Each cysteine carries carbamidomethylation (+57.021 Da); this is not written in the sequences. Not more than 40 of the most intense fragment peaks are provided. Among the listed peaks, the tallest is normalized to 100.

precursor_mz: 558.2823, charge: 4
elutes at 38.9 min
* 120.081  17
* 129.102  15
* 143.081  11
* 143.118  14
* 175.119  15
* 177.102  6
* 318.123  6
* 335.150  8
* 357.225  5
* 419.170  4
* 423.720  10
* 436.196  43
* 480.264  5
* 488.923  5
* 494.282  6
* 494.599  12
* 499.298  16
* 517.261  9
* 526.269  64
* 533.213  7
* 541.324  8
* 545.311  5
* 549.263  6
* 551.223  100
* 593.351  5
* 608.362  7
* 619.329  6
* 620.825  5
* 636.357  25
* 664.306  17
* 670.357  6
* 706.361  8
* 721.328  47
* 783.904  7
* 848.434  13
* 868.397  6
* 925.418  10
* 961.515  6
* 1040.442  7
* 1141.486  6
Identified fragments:
120.081  F immonium
143.081  b1
175.119  y1
318.123  y2-NH3
335.150  y2
357.225  internal VTR
419.170  y3-NH3
436.196  y3
494.282  internal VTRH
499.298  b4
533.213  y4-H2O
545.311  b9(2+)
551.223  y4
608.362  a5
619.329  b5-NH3
636.357  b5
664.306  y5
721.328  y6
783.904  b14(2+)
848.434  b7
868.397  y7
925.418  y8
961.515  b8
1040.442  y9
1141.486  y10
Interpretation: (+43.01)-VVTRHPDLKTDGFGIDTCR - near certain, 99%
Molecular formula: C94H152N30O31S | Calculated mass: 2229.0960 Da | Bonds covered: 15 of 18 | Source protein: Calpain small subunit 1 (CAPNS1, P04632) | Species: Homo sapiens

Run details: The biological material was derived from Homo sapiens. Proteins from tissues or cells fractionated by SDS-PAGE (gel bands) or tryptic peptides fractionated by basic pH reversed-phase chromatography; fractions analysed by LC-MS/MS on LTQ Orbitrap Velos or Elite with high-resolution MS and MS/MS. Sample conditions: clinical group: histologically normal; time: adult; material: natural killer cells; extract: basic reversed-phase peptide fractionation; method: basic reversed-phase fractionation, LTQ Orbitrap Elite; fraction: 09. Peptides were generated by digestion with trypsin. Which fragmentation method? HCD.